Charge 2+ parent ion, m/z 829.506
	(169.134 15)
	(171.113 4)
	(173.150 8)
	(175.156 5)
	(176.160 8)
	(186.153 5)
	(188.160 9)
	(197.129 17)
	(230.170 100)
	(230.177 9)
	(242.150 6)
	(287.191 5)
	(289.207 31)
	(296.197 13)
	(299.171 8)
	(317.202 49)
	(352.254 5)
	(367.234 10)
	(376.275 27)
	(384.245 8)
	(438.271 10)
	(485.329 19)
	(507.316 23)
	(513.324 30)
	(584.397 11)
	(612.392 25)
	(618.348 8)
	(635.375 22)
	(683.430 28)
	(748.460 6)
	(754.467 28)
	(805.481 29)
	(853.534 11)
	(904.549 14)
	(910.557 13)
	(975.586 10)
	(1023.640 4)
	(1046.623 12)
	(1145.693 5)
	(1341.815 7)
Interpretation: [+229.1629]-SPVVAAVGIQMK[+229.1629] (prob. 0.99)
Modifications: a TMT 6/10/11-plex tag on the N-terminus and a TMT 6/10/11-plex tag on K12
Molecular formula: C69[13C]8H134N16[15N]2O19S
Source protein: Voltage-dependent calcium channel subunit alpha-2/delta-3 (Cacna2d3, Q9Z1L5)
Position in protein: 812-823
Precursor neutral mass: 1656.997 Da
Peak assignments: 230.170: intact tag | 317.202: b1 | 289.207: a1 | 513.324: b3 | 805.481: y5 | 754.467: b6 | 683.430: b5 | 376.275: y1 | 612.392: b4 | 507.316: y2 | 635.375: y3 | 485.329: a3 | 197.129: internal-PV | 169.134: internal-PV-CO | 904.549: y6 | 910.557: b8 | 296.197: internal-PVV | 1046.623: y8 | 853.534: b7 | 584.397: a4 | 438.271: internal-PVVAA | 975.586: y7 | 367.234: internal-PVVA | 299.171: internal-GIQ | 618.348: y3-NH3 | 1341.815: y11 | 242.150: internal-IQ | 748.460: y4 | 1145.693: y9 | 1023.640: b9 | 171.113: internal-VA

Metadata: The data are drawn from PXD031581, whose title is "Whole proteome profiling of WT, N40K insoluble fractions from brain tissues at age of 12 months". The biological material was derived from Mus musculus. Conditions of this sample: run type: fraction series; material: hippocampus; time: 12 months of age; extract: RIPA-insoluble fraction (8 M urea, 2% SDS); tmt mix: wild type and N40K transgenic; fraction: 29. For digestion, trypsin was used. Instrument = Q Exactive HF; fragmentation = HCD.